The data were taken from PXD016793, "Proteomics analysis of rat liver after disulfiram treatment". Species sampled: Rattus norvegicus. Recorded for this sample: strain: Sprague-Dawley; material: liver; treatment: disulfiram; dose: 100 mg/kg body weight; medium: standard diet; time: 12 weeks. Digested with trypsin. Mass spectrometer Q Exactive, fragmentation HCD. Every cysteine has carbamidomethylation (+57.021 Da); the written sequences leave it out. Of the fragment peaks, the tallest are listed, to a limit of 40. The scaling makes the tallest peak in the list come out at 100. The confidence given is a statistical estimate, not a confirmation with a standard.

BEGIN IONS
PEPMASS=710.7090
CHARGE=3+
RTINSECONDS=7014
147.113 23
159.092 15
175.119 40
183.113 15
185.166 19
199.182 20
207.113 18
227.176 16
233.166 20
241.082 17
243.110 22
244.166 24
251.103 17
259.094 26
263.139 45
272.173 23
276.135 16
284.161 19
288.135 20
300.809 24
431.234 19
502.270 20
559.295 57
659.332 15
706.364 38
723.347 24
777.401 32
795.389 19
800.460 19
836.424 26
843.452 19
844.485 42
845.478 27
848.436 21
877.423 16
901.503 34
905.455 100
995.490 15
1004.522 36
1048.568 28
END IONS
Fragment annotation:
175.119: y1+
431.234: y4+
502.270: y5+
559.295: y6+
706.364: y7+
777.401: y8+
848.436: y9+
905.455: y10+
1004.522: y11+
995.490: b9-H2O+
276.135: internal AFG
Suggested sequence: ANKENTLNQLVGAAFGAAGQR
Match confidence: 0.90
Modifications: none; Matched intensity: 38%; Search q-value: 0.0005; Source protein: Methylmalonate-semialdehyde/malonate-semialdehyde dehydrogenase [acylating], mitochondrial (Aldh6a1, Q02253); Residues: 296-316; Measured neutral mass: 2129.105 Da; Specificity: one end was not made by the enzyme; Order not shown by the fragments: A1-L10, A18-Q20